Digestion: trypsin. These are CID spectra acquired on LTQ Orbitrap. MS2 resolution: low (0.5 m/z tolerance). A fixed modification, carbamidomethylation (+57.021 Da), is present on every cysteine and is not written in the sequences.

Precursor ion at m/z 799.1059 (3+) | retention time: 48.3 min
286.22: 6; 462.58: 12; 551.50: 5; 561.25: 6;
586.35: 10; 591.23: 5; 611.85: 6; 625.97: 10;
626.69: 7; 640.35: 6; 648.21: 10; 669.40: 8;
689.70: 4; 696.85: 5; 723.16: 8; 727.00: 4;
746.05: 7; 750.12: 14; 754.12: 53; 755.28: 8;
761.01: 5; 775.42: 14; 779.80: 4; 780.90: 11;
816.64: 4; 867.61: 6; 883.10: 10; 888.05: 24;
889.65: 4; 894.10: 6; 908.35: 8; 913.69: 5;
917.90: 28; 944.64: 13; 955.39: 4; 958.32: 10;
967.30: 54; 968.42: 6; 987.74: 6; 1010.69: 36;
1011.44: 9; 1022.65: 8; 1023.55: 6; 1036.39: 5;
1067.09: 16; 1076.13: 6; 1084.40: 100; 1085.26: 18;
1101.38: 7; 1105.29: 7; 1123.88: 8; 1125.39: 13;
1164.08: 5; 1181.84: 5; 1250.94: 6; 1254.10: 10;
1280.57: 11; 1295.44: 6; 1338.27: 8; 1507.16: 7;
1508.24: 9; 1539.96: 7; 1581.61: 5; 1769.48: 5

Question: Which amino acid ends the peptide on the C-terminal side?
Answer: Lysine, i.e. K.

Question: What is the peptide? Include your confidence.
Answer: {"NLPGVTVVNETGINVLDVVSNNK": "firm, 99%"}

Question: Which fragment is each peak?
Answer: y4 (462.58); y10^2 (551.50); b13^2 (648.21); b15^2 (754.12); y7 (775.42); b8 (780.90); y18^2 (958.32); b19^2 (967.30); y9 (987.74); b20^2 (1010.69); y20^2 (1036.39); y21^2 (1084.40); b22^2 (1125.39); b12 (1181.84); b15 (1508.24)

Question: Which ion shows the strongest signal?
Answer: Peak m/z 1084.40 -> y21^2: the last 21 residues (PGVTVVNETGINVLDVVSNNK), charge 2+.

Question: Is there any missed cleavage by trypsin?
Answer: None were missed.

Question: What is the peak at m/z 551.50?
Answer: m/z 551.50 = y10^2; the last 10 residues (NVLDVVSNNK), charge 2+.

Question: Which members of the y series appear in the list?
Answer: y4, y7, y9, y10, y18, y20 and y21.